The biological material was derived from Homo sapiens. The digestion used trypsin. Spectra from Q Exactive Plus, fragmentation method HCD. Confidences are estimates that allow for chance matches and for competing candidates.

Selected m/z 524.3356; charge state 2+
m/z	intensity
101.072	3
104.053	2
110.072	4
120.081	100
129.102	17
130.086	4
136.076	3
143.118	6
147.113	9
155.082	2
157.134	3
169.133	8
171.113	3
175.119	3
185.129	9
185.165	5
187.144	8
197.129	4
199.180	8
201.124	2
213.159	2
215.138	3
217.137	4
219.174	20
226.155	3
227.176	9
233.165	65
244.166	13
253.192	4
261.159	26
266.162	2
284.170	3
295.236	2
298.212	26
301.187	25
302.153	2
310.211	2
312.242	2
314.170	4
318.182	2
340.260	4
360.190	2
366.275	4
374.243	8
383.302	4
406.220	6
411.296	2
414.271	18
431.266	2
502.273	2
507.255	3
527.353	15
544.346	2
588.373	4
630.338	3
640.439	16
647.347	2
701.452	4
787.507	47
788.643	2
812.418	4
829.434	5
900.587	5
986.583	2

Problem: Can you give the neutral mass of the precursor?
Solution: From (m/z − 1.00728) × 2 we get 1046.657 Da.

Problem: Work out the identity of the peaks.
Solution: 147.11 -> y1 +K | 244.17 -> y2 +P | 301.19 -> y3 +G | 414.27 -> y4 +L | 527.35 -> y5 +L | 640.44 -> y6 +I | 787.51 -> y7 +F | 900.59 -> y8 +L | 261.16 -> b2 +FL | 129.10 -> y1-H2O | 130.09 -> y1-NH3 | 226.16 -> y2-H2O | 233.17 -> a2 | 143.12 -> internal-LG-CO | 155.08 -> internal-GP | 171.11 -> internal-LG | 199.18 -> internal-IL-CO | 227.18 -> internal-IL | 340.26 -> internal-ILL | 374.24 -> internal-LFI | 120.08 -> imm F

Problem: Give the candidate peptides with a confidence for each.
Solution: FLFILLGPK (prob. 0.99)

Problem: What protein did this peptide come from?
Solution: Electrogenic sodium bicarbonate cotransporter 1 (SLC4A4, Q9Y6R1), residues 323 to 331.